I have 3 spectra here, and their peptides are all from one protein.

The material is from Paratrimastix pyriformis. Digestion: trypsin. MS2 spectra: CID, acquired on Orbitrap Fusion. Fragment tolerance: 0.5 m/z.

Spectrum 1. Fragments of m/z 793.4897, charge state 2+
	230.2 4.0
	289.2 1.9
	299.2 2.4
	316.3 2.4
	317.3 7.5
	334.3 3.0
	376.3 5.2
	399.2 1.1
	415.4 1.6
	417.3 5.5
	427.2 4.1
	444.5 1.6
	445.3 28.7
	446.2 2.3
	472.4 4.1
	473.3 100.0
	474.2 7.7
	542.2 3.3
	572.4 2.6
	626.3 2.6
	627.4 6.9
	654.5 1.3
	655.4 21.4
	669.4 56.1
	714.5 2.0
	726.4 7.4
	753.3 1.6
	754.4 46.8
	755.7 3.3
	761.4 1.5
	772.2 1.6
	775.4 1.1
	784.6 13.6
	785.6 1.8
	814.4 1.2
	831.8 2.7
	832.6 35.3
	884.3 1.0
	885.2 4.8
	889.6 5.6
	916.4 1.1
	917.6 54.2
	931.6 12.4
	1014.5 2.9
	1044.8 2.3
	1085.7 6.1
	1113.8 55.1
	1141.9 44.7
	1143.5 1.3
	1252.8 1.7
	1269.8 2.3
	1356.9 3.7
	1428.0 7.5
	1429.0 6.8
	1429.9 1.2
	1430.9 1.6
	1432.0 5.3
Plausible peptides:
1) (tmt)-SQPIVYPVPK(tmt) | very high, 99%
Labelled peaks: 376.3 [y1]; 473.3 [y2]; 572.4 [y3]; 669.4 [y4]; 832.6 [y5]; 931.6 [y6]; 1044.8 [y7]; 1141.9 [y8]; 1269.8 [y9]; 317.3 [b1]; 445.3 [b2]; 542.2 [b3]; 655.4 [b4]; 754.4 [b5]; 917.6 [b6]; 1014.5 [b7]; 1113.8 [b8]; 427.2 [b2-H2O]; 417.3 [a2]; 627.4 [a4]; 726.4 [a5]; 889.6 [a6]; 1085.7 [a8]; 784.6 [parent-H2O²⁺]; 446.2 [b2 isotope]; 474.2 [y2 isotope]

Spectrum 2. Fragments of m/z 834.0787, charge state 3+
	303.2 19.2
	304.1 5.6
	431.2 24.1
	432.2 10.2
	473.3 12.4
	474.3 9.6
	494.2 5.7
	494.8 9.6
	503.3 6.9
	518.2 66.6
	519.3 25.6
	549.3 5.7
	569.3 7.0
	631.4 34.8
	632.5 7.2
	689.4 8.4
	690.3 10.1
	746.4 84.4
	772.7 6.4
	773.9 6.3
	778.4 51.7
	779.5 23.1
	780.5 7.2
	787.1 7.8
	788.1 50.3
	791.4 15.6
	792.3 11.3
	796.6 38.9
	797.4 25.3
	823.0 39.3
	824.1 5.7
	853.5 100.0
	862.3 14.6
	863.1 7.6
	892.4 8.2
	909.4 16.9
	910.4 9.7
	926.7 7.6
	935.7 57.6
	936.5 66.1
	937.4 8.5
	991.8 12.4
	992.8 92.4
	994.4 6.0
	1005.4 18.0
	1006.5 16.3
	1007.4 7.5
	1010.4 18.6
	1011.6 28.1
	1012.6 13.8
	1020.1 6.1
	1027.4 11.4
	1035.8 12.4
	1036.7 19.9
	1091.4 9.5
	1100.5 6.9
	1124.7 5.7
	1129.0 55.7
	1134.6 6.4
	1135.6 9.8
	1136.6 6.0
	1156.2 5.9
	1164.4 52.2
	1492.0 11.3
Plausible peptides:
1) (tmt)-GMMGGQTLEDQLTMFLSQGAR | very high, 99%
Labelled peaks: 303.2 [y3]; 431.2 [y4]; 518.2 [y5]; 631.4 [y6]; 778.4 [y7]; 909.4 [y8]; 1010.4 [y9]; 549.3 [b3]; 791.4 [b6]; 892.4 [b7]; 1005.4 [b8]; 503.3 [b8²⁺]; 1134.6 [b9]; 689.4 [b11²⁺]; 796.6 [b13²⁺]; 862.3 [b14²⁺]; 935.7 [b15²⁺]; 991.8 [b16²⁺]; 1035.8 [b17²⁺]; 519.3 [y5 isotope]; 632.5 [y6 isotope]; 779.5 [y7 isotope]; 910.4 [y8 isotope]

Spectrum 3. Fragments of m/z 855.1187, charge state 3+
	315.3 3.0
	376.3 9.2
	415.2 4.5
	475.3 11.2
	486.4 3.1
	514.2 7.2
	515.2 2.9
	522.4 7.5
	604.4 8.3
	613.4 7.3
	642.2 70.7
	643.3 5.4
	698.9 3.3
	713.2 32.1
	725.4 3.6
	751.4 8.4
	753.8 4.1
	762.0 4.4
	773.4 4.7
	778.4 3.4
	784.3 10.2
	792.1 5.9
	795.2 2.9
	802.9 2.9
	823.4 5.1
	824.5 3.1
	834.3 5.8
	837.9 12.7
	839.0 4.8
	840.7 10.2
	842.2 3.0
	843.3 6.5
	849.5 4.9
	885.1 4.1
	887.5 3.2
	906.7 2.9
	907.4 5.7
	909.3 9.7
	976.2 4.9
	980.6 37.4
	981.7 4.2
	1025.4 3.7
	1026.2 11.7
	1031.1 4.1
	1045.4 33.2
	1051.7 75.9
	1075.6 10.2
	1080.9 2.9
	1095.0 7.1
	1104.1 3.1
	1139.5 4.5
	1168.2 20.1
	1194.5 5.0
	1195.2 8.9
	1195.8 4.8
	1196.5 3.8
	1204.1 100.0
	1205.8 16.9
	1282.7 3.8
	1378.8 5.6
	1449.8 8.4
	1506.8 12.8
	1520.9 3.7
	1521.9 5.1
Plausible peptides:
1) (tmt)-GQVVC(cam)NRPAAGGWETFEVK(tmt) | very high, 99%
Labelled peaks: 376.3 [y1]; 475.3 [y2]; 604.4 [y3]; 751.4 [y4]; 1520.9 [y12]; 976.2 [y15²⁺]; 415.2 [b2]; 514.2 [b3]; 613.4 [b4]; 773.4 [b5]; 887.5 [b6]; 522.4 [b7²⁺]; 1282.7 [b10]; 642.2 [b10²⁺]; 698.9 [b12²⁺]; 980.6 [b16²⁺]; 1045.4 [b17²⁺]; 1378.8 [b12-H2O]; 486.4 [a3]; 515.2 [b3 isotope]

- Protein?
  Fascin-like domain-containing protein (PAPYR_8497, A0ABQ8UF56).

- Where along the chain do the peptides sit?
  GMMGGQTLEDQLTMFLSQGAR (5-25), SQPIVYPVPK (362-371), GQVVCNRPAAGGWETFEVK (474-492).

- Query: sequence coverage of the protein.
  covered=50; length=493 residues; coverage=10%